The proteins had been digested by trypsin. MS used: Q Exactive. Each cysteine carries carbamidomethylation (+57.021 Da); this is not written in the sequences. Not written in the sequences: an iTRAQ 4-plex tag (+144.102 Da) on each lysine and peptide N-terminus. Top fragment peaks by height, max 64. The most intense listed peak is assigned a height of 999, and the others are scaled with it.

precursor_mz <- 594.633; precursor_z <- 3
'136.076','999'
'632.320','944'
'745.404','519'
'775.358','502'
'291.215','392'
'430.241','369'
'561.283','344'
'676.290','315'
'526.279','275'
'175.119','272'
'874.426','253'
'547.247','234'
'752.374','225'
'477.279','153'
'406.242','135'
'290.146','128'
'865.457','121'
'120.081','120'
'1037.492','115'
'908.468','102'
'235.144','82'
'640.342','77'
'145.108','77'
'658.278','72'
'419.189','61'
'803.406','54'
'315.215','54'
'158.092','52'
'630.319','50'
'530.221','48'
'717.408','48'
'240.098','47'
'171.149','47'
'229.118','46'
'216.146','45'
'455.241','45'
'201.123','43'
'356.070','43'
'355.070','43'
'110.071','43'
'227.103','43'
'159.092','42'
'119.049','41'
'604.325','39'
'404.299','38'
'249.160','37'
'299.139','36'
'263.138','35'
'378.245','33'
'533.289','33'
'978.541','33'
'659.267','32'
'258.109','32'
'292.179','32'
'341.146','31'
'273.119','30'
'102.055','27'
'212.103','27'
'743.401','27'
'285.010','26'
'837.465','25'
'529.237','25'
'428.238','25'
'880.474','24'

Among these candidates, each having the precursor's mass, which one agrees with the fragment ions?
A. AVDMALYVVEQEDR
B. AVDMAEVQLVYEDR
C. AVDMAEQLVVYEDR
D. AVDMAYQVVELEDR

Option A. Matched b and y ions per candidate: 15 for A, 8 for B, 8 for C and 8 for D.

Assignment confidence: 99%
Fragment ions:
102.055 imm. E
136.076 imm. Y
145.108 cleaved tag
158.092 y1-NH3
175.119 y1
201.123 internal VE-CO
216.146 b1
229.118 internal VE
235.144 internal YV-CO
240.098 internal EQ-H2O
258.109 internal EQ
263.138 internal YV
273.119 y2-NH3
290.146 y2
315.215 b2
419.189 y3
430.241 b3
529.237 y4-H2O
530.221 y4-NH3
533.289 a4
547.247 y4
561.283 b4
604.325 a5
632.320 b5
658.278 y5-H2O
659.267 y5-NH3
676.290 y5
717.408 a6
745.404 b6
775.358 y6
874.426 y7
880.474 a7
908.468 b7
1037.492 y8